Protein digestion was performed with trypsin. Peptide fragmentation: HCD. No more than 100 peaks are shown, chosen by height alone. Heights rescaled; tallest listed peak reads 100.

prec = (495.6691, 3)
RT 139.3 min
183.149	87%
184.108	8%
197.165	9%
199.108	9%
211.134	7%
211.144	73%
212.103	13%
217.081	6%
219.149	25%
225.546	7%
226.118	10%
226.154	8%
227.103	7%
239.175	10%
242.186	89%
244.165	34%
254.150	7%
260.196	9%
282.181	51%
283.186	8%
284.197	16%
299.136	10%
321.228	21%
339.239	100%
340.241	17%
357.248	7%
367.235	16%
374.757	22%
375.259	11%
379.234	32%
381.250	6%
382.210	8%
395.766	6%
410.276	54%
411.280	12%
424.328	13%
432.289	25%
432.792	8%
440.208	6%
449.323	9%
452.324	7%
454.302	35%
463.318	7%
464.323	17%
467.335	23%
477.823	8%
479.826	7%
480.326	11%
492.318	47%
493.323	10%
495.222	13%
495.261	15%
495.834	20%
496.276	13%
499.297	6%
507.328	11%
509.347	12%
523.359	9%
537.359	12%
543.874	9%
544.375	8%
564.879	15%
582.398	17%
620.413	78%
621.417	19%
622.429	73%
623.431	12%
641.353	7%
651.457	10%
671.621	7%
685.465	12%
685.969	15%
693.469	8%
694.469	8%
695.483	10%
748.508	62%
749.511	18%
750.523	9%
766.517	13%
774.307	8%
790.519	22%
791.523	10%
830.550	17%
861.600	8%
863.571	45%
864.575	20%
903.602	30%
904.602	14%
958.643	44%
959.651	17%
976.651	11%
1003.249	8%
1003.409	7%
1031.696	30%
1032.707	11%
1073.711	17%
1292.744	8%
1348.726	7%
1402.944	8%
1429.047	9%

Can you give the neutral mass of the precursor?
The value is 1483.985 Da, the product of (m/z − 1.00728) and 3.

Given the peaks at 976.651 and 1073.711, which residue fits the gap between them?
The two peaks differ by 97.060; this matches proline (P), residue mass 97.053.

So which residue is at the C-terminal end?
The residue is proline (P).

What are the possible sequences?
1. GILKPLPALKPIKP (prob. 0.99)

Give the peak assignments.
339.24 y3-H2O; 620.41 internal PLPALK; 622.43 b6; 410.28 internal PALK; 282.18 internal LPA; 492.32 b5-NH3; 863.57 y8; 454.30 y4; 244.17 y2; 379.23 internal PLPA; 1031.70 b10; 903.60 b9; 432.29 y8^2+; 467.34 internal KPIK; 790.52 b8; 864.58 y8 M+1; 621.42 internal PLPALK M+1; 1073.71 y10; 582.40 y5; 340.24 y3-H2O M+1; 284.20 b3; 564.88 b11^2+; 685.97 b13^2+ M+1; 904.60 b9 M+1; 766.52 y7; 509.35 b5; 685.47 b13^2+; 537.36 y10^2+; 411.28 internal PALK M+1; 623.43 b6 M+1; 1032.71 b10 M+1; 507.33 internal PALKP; 976.65 y9; 493.32 b5-NH3 M+1; 791.52 b8 M+1; 695.48 y6; 226.15 y2-H2O; 283.19 internal LPA M+1; 432.79 y8^2+ M+1; 452.32 internal ILKP; 357.25 y3; 395.77 b8^2+

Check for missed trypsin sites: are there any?
None.

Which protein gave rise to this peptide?
DUF3298 domain-containing protein (CT1080, Q8KDH0), residues 249 to 262.